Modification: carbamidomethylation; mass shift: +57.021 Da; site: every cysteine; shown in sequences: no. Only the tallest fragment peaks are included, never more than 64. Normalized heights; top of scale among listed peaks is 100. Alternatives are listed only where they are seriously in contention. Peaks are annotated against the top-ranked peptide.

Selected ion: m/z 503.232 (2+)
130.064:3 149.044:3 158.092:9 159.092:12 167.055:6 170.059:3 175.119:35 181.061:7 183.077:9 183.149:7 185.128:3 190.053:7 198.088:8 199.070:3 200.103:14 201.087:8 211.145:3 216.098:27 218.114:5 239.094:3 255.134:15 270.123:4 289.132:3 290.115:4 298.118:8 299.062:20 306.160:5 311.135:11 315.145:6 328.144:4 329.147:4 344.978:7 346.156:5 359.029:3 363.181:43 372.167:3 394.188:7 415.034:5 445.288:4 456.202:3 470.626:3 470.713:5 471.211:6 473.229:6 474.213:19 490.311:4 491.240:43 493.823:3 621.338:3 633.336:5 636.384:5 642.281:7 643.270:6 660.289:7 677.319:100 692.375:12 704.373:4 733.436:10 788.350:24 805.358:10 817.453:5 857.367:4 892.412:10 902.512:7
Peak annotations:
y1+	175.119
y2+	306.160
y3+	363.181
y4+	491.240
y5+	677.319
y7+	892.412
b2+	201.087
b3+	329.147
y1-NH3+	158.092
y2-NH3+	289.132
y3-NH3+	346.156
y4-H2O+	473.229
y4-NH3+	474.213
y5-NH3+	660.289
y6-NH3+	788.350
b2-H2O+	183.077
b3-H2O+	311.135
internal SQ-H2O	198.088
internal SQ	216.098
internal QW	315.145
internal WQG	372.167
W immonium	159.092
Sequence: (+42.01)-ASQWQGMR
Assignment confidence: 0.99
Alternative assignments: none
Molecular formula: C42H64N14O13S
Calculated monoisotopic mass: 1004.4498 Da
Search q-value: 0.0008
Protein: Protein PIMREG (Pimreg, Q8BFY7)
Protein positions: 2-9
Order not shown by the fragments: none

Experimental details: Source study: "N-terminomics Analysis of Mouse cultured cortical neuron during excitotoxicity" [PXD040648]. Source organism: Mus musculus. The digestion used trypsin. The instrument was LTQ Orbitrap, and the fragmentation method was HCD.